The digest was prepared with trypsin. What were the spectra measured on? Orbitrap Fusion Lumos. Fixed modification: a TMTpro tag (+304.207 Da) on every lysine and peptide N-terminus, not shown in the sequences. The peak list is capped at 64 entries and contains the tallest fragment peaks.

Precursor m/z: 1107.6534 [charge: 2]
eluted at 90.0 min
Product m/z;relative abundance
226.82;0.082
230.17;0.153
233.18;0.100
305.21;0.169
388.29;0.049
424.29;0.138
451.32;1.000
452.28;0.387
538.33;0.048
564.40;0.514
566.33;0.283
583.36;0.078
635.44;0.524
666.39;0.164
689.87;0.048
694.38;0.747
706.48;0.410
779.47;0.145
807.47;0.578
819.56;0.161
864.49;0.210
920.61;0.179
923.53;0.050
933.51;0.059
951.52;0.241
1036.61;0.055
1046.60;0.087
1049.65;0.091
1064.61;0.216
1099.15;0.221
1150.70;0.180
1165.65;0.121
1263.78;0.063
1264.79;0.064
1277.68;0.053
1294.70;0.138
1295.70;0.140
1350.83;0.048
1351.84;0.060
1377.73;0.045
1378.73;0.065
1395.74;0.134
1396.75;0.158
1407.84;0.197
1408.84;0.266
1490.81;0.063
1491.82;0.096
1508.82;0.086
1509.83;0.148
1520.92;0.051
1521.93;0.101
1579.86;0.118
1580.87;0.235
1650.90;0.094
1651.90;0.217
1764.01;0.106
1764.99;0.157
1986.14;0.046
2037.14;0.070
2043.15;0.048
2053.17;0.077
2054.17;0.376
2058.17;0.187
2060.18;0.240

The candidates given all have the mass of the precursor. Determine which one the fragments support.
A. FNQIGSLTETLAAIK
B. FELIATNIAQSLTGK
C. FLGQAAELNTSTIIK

A fits best.

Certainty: very high
Identified fragments: 451.32 is y1, 564.40 is y2, 635.44 is y3, 706.48 is y4, 819.56 is y5, 920.61 is y6, 1049.65 is y7, 1150.70 is y8, 1263.78 is y9, 1407.84 is y11, 1520.92 is y12, 452.28 is b1, 566.33 is b2, 694.38 is b3, 807.47 is b4, 864.49 is b5, 951.52 is b6, 1064.61 is b7, 1165.65 is b8, 1294.70 is b9, 1395.74 is b10, 1508.82 is b11, 1579.86 is b12, 1650.90 is b13, 933.51 is b6-H2O, 1046.60 is b7-H2O, 1377.73 is b10-H2O, 1378.73 is b10-NH3, 1490.81 is b11-H2O, 424.29 is a1, 538.33 is a2, 666.39 is a3, 779.47 is a4, 923.53 is a6, 1036.61 is a7, 1099.15 is p-NH3 2+, 305.21 is tag ion, 1264.79 is y9 isotope, 1295.70 is b9 isotope, 1396.75 is b10 isotope, 1408.84 is y11 isotope, 1491.82 is b11-H2O isotope, 1509.83 is b11 isotope